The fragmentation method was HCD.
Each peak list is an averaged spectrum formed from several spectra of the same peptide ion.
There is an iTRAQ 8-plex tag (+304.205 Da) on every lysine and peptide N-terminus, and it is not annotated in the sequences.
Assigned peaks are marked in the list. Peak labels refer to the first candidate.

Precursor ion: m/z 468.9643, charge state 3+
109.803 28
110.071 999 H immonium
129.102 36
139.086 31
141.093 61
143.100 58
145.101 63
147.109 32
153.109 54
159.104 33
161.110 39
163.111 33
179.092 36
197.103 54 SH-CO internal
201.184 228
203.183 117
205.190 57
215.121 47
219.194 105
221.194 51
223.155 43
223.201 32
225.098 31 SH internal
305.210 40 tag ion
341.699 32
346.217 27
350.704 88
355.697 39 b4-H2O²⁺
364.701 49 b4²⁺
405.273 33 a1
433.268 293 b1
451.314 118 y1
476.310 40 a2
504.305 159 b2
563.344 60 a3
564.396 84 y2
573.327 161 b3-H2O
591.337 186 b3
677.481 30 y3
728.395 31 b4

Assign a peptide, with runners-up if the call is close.
  QASHLLK (prob. 99%)

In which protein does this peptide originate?
Glyceraldehyde-3-phosphate dehydrogenase GAPA1, chloroplastic (GAPA1, P25856), residues 101 to 107 (other genes whose proteins hold it: 1).

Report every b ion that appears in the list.
b1, b2, b3 and b4.

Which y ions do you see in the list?
y1, y2 and y3.

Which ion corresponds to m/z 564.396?
m/z 564.396 is due to y2, that is, the last 2 residues (LK), charge 1+.